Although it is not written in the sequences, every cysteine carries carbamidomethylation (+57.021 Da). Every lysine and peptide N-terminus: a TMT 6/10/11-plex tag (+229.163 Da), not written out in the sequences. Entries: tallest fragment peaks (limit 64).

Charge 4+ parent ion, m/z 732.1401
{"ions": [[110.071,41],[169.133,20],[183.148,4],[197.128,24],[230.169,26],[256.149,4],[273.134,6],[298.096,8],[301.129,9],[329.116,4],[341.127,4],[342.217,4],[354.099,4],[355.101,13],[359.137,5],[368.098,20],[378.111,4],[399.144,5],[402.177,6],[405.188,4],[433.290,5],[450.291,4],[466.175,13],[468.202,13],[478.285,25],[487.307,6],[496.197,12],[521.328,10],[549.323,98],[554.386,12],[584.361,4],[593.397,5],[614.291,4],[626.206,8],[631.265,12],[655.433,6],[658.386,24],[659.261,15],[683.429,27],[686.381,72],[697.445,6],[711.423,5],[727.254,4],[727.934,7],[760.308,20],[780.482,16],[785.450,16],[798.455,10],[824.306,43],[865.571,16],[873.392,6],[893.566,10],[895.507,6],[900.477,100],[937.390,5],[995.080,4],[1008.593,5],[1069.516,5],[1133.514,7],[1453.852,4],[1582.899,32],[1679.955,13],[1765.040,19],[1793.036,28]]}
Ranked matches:
1. TFAHVDPVKEPIPVIPTCHYM[Oxidation] (very strong, 98%)
Chemical formula: C129[13C]8H211N29[15N]2O35S2 | Matched intensity: 84% | Bonds covered: 15 of 20 | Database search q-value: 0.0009 | Peptide ends: one end was not made by the enzyme
Peak identities: 110.071 [Imm-H]; 169.133 [internal-PV-CO]; 197.128 [internal-PV]; 230.169 [tag ion]; 273.134 [internal-HY-CO]; 298.096 [internal-CH]; 301.129 [internal-HY]; 329.116 [y2]; 341.127 [internal-PTC-H2O]; 359.137 [internal-PTC]; 399.144 [internal-TCH]; 402.177 [y3-CH4SO]; 450.291 [a2]; 466.175 [y3]; 478.285 [b2]; 487.307 [internal-KE]; 496.197 [internal-PTCH]; 521.328 [a3]; 549.323 [b3]; 554.386 [internal-PVK]; 584.361 [internal-KEP]; 626.206 [y4]; 658.386 [a4]; 659.261 [internal-PTCHY]; 683.429 [internal-PVKE]; 686.381 [b4]; 697.445 [internal-KEPI]; 727.254 [y5]; 760.308 [y6-CH4SO]; 780.482 [internal-PVKEP]; 785.450 [b5]; 824.306 [y6]; 873.392 [y7-CH4SO]; 893.566 [internal-PVKEPI]; 900.477 [b6]; 937.390 [y7]; 995.080 [b14(2+)]; 1069.516 [y9-CH4SO]; 1133.514 [y9]; 1453.852 [b9]; 1582.899 [b10]; 1679.955 [b11]; 1765.040 [a12]; 1793.036 [b12]

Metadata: The protease used was trypsin. Note that the instrument was Orbitrap Fusion Lumos.